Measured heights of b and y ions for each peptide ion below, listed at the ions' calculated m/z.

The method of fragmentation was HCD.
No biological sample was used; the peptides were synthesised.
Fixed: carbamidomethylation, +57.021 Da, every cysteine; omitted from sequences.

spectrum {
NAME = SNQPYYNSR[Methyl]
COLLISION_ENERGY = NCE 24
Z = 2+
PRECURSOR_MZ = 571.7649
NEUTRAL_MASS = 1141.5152
813.389 : 100.0 <y6>
330.141 : 18.0 <b3>
202.082 : 13.0 <b2>
407.198 : 8.0 <y6^2+>
716.336 : 8.0 <y5>
553.273 : 6.0 <y4>
941.448 : 6.0 <y7>
390.210 : 5.0 <y3>
471.227 : 5.0 <y7^2+>
276.167 : 2.0 <y2>
358.672 : 2.0 <y5^2+>
}

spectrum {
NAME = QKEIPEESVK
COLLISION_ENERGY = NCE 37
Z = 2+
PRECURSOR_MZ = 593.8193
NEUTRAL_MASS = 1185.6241
688.351 : 100.0 <y6>
147.113 : 19.0 <y1>
801.435 : 17.0 <y7>
333.213 : 16.0 <y3>
930.478 : 16.0 <y8>
462.256 : 14.0 <y4>
386.203 : 7.0 <b3>
246.181 : 6.0 <y2>
591.298 : 6.0 <y5>
257.161 : 2.0 <b2>
529.790 : 2.0 <y9^2+>
941.457 : 1.0 <b8>
1058.573 : 1.0 <y9>
}

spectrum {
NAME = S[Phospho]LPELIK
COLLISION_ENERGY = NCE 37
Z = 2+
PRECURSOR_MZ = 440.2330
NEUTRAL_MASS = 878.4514
599.376 : 100.0 <y5>
300.192 : 67.0 <y5^2+>
147.113 : 31.0 <y1>
373.281 : 30.0 <y3>
502.324 : 25.0 <y4>
260.197 : 23.0 <y2>
712.460 : 2.0 <y6>
}

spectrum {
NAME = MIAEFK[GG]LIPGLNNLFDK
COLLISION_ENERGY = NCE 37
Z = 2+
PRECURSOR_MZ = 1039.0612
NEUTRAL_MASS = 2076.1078
1017.536 : 100.0 <y9>
245.132 : 21.0 <b2>
316.169 : 15.0 <b3>
1130.620 : 14.0 <y10>
445.212 : 12.0 <b4>
409.208 : 10.0 <y3>
750.378 : 10.0 <y6>
1243.704 : 8.0 <y11>
262.140 : 7.0 <y2>
636.335 : 7.0 <y5>
920.484 : 7.0 <y8>
147.113 : 5.0 <y1>
522.292 : 5.0 <y4>
834.418 : 5.0 <b6>
863.462 : 4.0 <y7>
947.502 : 3.0 <b7>
1060.586 : 2.0 <b8>
1485.842 : 2.0 <y12>
}

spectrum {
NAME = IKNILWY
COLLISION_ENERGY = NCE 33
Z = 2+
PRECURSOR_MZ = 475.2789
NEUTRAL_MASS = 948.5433
182.081 : 100.0 <y1>
469.313 : 46.0 <b4>
582.397 : 29.0 <b5>
356.229 : 25.0 <b3>
368.160 : 23.0 <y2>
242.186 : 15.0 <b2>
768.477 : 14.0 <b6>
836.466 : 14.0 <y6>
}